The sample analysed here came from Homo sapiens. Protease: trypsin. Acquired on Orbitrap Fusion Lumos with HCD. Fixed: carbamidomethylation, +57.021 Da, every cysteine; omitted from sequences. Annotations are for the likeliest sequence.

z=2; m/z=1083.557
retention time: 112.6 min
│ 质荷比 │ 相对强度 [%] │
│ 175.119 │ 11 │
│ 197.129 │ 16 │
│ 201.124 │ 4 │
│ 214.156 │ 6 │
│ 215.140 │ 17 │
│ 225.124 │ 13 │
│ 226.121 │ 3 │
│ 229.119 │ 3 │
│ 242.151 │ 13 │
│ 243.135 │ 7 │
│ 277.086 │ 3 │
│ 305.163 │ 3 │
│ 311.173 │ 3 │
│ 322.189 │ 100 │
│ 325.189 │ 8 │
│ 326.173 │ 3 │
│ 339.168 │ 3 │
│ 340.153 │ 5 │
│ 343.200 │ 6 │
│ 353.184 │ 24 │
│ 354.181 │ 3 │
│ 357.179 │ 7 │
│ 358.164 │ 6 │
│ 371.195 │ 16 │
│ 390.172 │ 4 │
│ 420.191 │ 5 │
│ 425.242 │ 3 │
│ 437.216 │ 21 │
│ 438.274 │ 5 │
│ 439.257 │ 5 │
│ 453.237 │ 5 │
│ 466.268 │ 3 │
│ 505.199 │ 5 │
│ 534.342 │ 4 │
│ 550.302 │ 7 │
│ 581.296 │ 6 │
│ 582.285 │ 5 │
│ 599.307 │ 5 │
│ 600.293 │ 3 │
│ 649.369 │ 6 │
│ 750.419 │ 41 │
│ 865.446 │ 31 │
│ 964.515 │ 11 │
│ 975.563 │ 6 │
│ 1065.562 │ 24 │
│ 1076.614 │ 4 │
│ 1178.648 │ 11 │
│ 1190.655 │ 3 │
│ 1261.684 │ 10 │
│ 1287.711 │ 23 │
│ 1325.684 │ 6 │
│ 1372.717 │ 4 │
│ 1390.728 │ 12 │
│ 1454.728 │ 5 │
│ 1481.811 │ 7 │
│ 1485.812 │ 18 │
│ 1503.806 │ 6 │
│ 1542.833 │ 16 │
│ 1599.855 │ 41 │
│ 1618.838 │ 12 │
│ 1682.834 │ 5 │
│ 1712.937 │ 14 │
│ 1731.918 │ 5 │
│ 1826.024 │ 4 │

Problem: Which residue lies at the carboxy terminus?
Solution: The residue is arginine (R).

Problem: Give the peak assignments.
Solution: 175.12: y1 +R, 322.19: y2 +F, 437.22: y3 +N[Deamidated], 550.30: y4 +I, 649.37: y5 +V, 750.42: y6 +T, 865.45: y7 +N[Deamidated], 964.52: y8 +V, 1065.56: y9 +T, 1178.65: y10 +I, 1325.68: y11 +M[Oxidation], 1454.73: y12 +E, 1682.83: y14 +DL, 243.14: b2 +EI, 371.20: b3 +Q, 599.31: b5 +LD, 305.16: y2-NH3, 420.19: y3-NH3, 1261.68: y11-CH4SO, 1390.73: y12-CH4SO, 1503.81: y13-CH4SO, 1618.84: y14-CH4SO, 1731.92: y15-CH4SO, 225.12: b2-H2O, 353.18: b3-H2O, 466.27: b4-H2O, 581.30: b5-H2O, 582.29: b5-NH3, 215.14: a2, 343.20: a3, 201.12: internal-TV, 214.16: internal-IQ-CO, 229.12: internal-LD, 242.15: internal-IQ, 277.09: internal-EM[Oxidation], 340.15: internal-DLE-H2O, 357.18: internal-QLD, 358.16: internal-DLE, 390.17: internal-LEM[Oxidation], 505.20: internal-DLEM[Oxidation]

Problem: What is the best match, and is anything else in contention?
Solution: EIQLDLEM[Oxidation]ITVN[Deamidated]TVIN[Deamidated]FR
ID confidence: 0.99

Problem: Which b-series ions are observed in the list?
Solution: b2, b3 and b5.